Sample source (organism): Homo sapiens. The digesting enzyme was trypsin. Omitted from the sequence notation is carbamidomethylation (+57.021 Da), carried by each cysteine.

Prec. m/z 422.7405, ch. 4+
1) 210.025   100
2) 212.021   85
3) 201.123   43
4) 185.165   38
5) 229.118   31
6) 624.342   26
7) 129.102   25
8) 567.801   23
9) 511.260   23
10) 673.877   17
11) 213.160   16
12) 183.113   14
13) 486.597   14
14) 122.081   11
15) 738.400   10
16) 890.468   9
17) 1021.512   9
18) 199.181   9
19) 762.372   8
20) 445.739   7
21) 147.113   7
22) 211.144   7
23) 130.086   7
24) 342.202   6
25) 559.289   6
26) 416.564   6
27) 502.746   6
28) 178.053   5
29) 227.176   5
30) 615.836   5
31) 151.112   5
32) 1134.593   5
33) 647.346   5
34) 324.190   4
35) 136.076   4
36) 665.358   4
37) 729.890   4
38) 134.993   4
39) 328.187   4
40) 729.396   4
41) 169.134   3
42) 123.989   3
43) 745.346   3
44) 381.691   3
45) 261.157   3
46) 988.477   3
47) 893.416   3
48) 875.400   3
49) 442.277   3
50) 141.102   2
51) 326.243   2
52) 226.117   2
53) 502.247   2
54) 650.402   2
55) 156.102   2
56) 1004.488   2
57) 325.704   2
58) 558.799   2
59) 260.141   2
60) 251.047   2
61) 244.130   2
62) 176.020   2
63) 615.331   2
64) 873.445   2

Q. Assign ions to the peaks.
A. 147.11 y1 +K | 261.16 y2 +N | 647.35 y5 +RET | 762.37 y6 +D | 381.69 y6^2 | 890.47 y7 +K | 445.74 y7^2 | 1021.51 y8 +M | 511.26 y8^2 | 1134.59 y9 +L | 567.80 y9^2 | 624.34 y10^2 +L | 416.56 y10^3 | 673.88 y11^2 +V | 738.40 y12^2 +E | 213.16 b2 +IV | 342.20 b3 +E | 129.10 y1-18 | 130.09 y1-17 | 244.13 y2-17 | 745.35 y6-17 | 873.45 y7-17 | 1004.49 y8-17 | 502.75 y8-17^2 | 558.80 y9-18^2 | 559.29 y9-17^2 | 615.84 y10-17^2 | 665.36 y11-17^2 | 729.40 y12-18^2 | 729.89 y12-17^2 | 324.19 b3-18 | 185.17 a2 | 199.18 internal LL-28 | 201.12 internal VE-28 | 227.18 internal LL | 229.12 internal VE | 260.14 internal MK | 326.24 internal VLL | 328.19 internal VEV

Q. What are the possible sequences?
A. IVEVLLMKDRETNK
Certainty: 99%